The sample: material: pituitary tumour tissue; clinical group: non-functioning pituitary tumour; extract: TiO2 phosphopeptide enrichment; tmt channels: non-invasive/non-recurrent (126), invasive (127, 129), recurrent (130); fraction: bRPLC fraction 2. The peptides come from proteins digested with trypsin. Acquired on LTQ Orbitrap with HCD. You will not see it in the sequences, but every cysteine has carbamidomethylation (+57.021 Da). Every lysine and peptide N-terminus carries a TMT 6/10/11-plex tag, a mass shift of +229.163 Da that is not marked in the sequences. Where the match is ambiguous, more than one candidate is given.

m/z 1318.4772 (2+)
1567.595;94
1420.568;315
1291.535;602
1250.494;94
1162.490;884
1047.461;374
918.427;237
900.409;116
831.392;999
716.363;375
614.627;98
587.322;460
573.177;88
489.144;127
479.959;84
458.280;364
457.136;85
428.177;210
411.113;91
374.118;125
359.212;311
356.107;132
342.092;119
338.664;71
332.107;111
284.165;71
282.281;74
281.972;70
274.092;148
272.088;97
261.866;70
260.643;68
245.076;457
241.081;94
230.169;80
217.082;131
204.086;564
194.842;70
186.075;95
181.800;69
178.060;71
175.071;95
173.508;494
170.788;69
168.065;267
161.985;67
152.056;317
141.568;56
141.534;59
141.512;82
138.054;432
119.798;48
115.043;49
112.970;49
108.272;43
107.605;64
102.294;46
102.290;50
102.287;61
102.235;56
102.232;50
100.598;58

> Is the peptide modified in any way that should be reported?
Yes, it carries oxidation on M11.

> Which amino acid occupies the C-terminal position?
Glycine (G)

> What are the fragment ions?
  359.21 b1
  458.28 b2
  587.32 b3
  716.36 b4
  831.39 b5
  918.43 b6
  1047.46 b7
  1162.49 b8
  1291.54 b9
  1420.57 b10
  1567.60 b11
  900.41 b6-H2O
  175.07 int. SS
  217.08 int. SE
  245.08 int. ED
  332.11 int. EDS
  356.11 int. EED-H2O
  374.12 int. EED
  489.14 int. DEED
  230.17 tag ion

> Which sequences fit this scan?
EVEEDSEDEEM(ox)SEDEEDDSSG
ID confidence: confident
Other contenders: none close

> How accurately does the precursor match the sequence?
That is an error of -1.9 ppm, since the calculated m/z is 1318.4797.

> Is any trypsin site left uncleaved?
Missed sites: 0.